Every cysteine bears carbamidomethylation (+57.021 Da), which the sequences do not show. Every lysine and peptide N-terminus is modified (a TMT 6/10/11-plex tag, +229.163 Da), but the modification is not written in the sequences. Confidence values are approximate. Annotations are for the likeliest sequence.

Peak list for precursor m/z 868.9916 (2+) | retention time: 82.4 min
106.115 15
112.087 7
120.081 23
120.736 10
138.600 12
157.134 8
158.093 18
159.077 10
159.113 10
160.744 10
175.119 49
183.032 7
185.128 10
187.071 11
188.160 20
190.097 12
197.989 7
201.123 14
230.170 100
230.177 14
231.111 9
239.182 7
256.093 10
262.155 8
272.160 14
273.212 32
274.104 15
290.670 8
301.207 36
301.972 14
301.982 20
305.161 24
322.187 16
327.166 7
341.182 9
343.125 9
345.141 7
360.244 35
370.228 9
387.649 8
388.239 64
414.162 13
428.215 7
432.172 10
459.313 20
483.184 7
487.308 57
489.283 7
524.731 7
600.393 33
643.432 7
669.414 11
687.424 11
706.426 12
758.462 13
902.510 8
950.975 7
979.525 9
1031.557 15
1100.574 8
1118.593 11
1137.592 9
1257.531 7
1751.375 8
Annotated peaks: cleaved tag at 230.170 | b2 at 388.239 | b3 at 487.308 | y1 at 175.119 | b1 at 301.207 | a2 at 360.244 | b4 at 600.393 | a1 at 273.212 | y2-NH3 at 305.161 | imm(F) at 120.081 | a3 at 459.313 | y1-NH3 at 158.093 | y2 at 322.187 | b9 at 1031.557 | int(SGE) at 274.104 | int(ISA) at 272.160 | int(IS) at 201.123 | b6 at 758.462 | y6 at 706.426 | b5 at 687.424 | b5-H2O at 669.414 | int(GE) at 187.071 | b10 at 1118.593 | int(SA) at 159.077 | int(SGE-H2O) at 256.093 | int(IA) at 185.128 | y9 at 979.525 | y11 at 1137.592 | b2-H2O at 370.228 | b10-H2O at 1100.574 | int(IA-CO) at 157.134 | b8 at 902.510 | y4-NH3 at 489.283 | imm(R-NH3) at 112.087 | int(ASGE) at 345.141
ID: ASVISASGESIAIFR
Confidence: 99%
PTMs: only the fixed ones | Molecular formula: C74[13C]4H130N19[15N]O24 | Calculated monoisotopic mass: 1735.9671 Da | Precursor error: +0.9 ppm | Share of listed intensity explained: 72% | Bonds covered: 11 of 14 | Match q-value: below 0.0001 | Protein match: FACT complex subunit Ssrp1 (Ssrp, Q05344)

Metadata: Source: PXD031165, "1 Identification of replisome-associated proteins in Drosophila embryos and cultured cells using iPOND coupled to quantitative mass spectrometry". The analysed material came from Drosophila melanogaster. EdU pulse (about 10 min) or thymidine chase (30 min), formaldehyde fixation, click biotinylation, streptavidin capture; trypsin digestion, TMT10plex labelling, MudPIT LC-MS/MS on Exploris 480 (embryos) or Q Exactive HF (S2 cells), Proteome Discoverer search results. Sample details: material: whole embryos; time: 3-5 h after egg laying (post-MZT); extract: iPOND streptavidin pull-down of EdU-labelled nascent chromatin; multiplexed conditions: EdU pulse and thymidine chase replicates. The sample was digested using trypsin. The peptide ions were fragmented by HCD.